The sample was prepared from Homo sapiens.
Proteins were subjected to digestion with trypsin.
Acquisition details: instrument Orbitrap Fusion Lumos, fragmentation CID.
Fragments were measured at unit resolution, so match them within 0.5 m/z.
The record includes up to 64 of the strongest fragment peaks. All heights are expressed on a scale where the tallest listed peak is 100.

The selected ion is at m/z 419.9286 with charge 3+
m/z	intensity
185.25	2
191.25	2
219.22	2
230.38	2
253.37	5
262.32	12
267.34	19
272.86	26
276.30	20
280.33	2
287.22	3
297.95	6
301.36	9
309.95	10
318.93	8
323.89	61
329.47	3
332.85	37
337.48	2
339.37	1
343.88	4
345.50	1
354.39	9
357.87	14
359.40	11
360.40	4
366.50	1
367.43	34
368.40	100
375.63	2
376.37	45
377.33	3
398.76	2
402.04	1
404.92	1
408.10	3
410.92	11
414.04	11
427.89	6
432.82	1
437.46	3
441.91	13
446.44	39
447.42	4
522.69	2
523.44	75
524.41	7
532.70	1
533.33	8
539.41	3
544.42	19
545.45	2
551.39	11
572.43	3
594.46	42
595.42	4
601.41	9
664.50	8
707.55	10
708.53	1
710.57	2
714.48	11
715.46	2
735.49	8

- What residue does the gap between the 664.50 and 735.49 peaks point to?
  The match is alanine (A): gap 70.99, residue mass 71.04.

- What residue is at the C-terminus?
  That is lysine (K).

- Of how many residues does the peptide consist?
  7 amino acid residues.

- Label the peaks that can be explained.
  y1 +K(+229.16): 376.37
y2 +F: 523.44
y2²⁺: 262.32
y3 +A: 594.46
y4 +L: 707.55
y4²⁺: 354.39
y6²⁺ +PS: 446.44
b1 +(+229.16)-H: 367.43
b3 +PS: 551.39
b3²⁺: 276.30
b4 +L: 664.50
b4²⁺: 332.85
b5 +A: 735.49
b5²⁺: 368.40
b6²⁺ +F: 441.91
b3-H2O: 533.33
b4-H2O²⁺: 323.89
b5-H2O²⁺ or y1-NH3: 359.40
parent-H2O³⁺: 414.04
y1 isotope: 377.33
y2 isotope: 524.41
y3 isotope: 595.42
y4 isotope: 708.53

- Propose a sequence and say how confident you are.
  (+229.16)-HPSLAFK(+229.16) (prob. 99%)

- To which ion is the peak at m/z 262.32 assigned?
  Peak at m/z 262.32, assigned y2²⁺: the last 2 residues (FK), charge 2+.

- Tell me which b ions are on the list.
  b1, b3, b4, b5 and b6.